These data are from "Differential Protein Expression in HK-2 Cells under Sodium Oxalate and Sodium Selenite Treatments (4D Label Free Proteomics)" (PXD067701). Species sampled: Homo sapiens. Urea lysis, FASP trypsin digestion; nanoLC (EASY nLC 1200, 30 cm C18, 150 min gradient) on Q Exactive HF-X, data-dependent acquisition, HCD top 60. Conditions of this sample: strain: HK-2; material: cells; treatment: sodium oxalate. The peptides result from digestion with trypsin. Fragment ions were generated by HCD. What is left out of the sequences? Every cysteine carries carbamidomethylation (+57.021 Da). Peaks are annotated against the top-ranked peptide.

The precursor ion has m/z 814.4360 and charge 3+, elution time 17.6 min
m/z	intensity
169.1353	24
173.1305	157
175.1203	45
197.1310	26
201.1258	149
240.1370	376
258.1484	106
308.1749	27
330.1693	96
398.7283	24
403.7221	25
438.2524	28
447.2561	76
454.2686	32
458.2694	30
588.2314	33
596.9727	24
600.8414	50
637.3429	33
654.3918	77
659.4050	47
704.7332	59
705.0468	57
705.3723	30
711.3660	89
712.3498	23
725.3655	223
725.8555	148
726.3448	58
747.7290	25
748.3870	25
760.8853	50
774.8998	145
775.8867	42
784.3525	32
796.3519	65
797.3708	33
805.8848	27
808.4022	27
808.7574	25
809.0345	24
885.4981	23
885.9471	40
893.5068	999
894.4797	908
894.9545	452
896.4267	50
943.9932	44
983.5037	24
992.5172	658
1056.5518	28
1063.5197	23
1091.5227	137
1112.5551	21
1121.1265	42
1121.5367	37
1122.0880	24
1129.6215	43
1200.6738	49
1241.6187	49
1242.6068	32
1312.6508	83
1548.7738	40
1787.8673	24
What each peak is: 175.1203 -> y1 +R; 398.7283 -> y7++; 893.5068 -> y8 +P; 447.2561 -> y8++; 1129.6215 -> y10 +HV; 1200.6738 -> y11 +A; 600.8414 -> y11++; 1787.8673 -> y18; 943.9932 -> y19++ +V; 992.5172 -> y20++ +P; 1056.5518 -> y21++ +K; 747.7290 -> y22+++ +E; 201.1258 -> b2 +TV; 330.1693 -> b3 +E; 458.2694 -> b4 +K; 654.3918 -> b6 +PV; 1241.6187 -> b13; 1312.6508 -> b14 +A; 725.3655 -> b15++ +H; 1548.7738 -> b16 +V; 774.8998 -> b16++; 438.2524 -> y8-H2O++; 885.9471 -> y18-NH3++; 983.5037 -> y20-H2O++; 1112.5551 -> y22-NH3++; 173.1305 -> a2; 808.7574 -> parent-NH3+++; 169.1353 -> internal-PV-CO; 197.1310 -> internal-PV; 240.1370 -> internal-EK-H2O; 258.1484 -> internal-EK; 308.1749 -> internal-AHV; 454.2686 -> internal-VEKP
Peptide call: TVEKPVPSSSGGDAHVPHGSQVIR (0.90)
Theoretical neutral mass: 2440.2459 Da; Mass error: +16.5 ppm; Bonds covered: 11 of 23; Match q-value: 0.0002; Organism: Homo sapiens; Observed mass: 2440.286 Da; Peptide ends: one end was not made by the enzyme